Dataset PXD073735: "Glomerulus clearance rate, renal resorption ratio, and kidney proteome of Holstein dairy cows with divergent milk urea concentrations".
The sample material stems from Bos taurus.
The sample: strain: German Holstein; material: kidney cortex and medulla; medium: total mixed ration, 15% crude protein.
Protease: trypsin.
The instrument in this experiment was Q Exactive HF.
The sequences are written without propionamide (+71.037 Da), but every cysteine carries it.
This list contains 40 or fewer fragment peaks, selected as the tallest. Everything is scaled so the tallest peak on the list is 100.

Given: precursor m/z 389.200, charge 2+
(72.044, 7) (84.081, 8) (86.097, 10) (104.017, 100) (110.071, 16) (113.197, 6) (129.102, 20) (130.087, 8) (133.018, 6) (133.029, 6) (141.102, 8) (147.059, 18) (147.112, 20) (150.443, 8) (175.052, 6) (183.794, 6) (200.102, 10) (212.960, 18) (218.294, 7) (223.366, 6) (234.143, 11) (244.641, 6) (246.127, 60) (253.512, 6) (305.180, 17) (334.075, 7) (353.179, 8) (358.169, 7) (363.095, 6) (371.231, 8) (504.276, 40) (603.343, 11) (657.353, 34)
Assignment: CVAQASK (prob. 99%)
Chemical formula: C31H56N10O11S
Share of listed intensity explained: 43%
Backbone bonds with an ion: 5 of 6
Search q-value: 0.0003
Species: Bos taurus
Precursor neutral mass: 776.385 Da
Order not fixed by the main ion series: A3-Q4
Peaks accounted for:
(72.044, 7)(unknown) (84.081, 8)(imm K-NH3) (86.097, 10)(unknown) (104.017, 100)(unknown) (110.071, 16)(unknown) (113.197, 6)(unknown) (129.102, 20)(y1-H2O) (130.087, 8)(y1-NH3) (133.018, 6)(unknown) (133.029, 6)(unknown) (141.102, 8)(unknown) (147.059, 18)(a1) (147.112, 20)(y1) (150.443, 8)(unknown) (175.052, 6)(unknown) (183.794, 6)(unknown) (200.102, 10)(unknown) (212.960, 18)(unknown) (218.294, 7)(unknown) (223.366, 6)(unknown) (234.143, 11)(y2) (244.641, 6)(unknown) (246.127, 60)(a2) (253.512, 6)(unknown) (305.180, 17)(y3) (334.075, 7)(unknown) (353.179, 8)(unknown) (358.169, 7)(int AQAS) (363.095, 6)(unknown) (371.231, 8)(unknown) (504.276, 40)(y5) (603.343, 11)(y6) (657.353, 34)(unknown)